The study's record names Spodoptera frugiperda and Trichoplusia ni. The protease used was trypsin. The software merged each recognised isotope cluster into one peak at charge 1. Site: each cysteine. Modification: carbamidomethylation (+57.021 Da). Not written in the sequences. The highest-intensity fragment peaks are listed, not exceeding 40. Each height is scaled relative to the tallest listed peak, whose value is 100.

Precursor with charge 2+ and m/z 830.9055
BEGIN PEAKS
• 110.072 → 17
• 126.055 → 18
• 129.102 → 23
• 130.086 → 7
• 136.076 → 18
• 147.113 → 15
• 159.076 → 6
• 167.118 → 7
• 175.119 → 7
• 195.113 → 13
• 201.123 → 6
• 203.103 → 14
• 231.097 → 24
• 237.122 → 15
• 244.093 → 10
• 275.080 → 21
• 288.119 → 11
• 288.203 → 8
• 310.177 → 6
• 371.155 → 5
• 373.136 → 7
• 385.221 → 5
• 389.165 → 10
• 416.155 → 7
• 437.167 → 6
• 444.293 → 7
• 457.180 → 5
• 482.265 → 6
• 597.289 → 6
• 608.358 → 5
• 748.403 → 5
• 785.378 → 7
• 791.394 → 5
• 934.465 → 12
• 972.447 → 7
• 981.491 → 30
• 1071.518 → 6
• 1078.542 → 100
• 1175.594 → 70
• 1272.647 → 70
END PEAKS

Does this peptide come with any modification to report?
None.

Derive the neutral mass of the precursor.
1659.796 Da, obtained as 2 × (m/z − 1.00728).

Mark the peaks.
y1 +K = 147.11, y2 +Y = 310.18, y4 +AT = 482.27, y5 +D = 597.29, y9 = 981.49, y10 +P = 1078.54, y11 +P = 1175.59, y12 +P = 1272.65, b2 +TE = 231.10, b3 +G = 288.12, b4 +T = 389.17, y1-H2O = 129.10, y1-NH3 = 130.09, b4-H2O = 371.16, a2 = 203.10, internal GT = 159.08, internal PP-CO = 167.12, internal PP = 195.11, internal SL = 201.12, Y immonium = 136.08

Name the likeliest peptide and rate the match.
TEGTPPPPSLSDATYK
Assignment confidence: 99%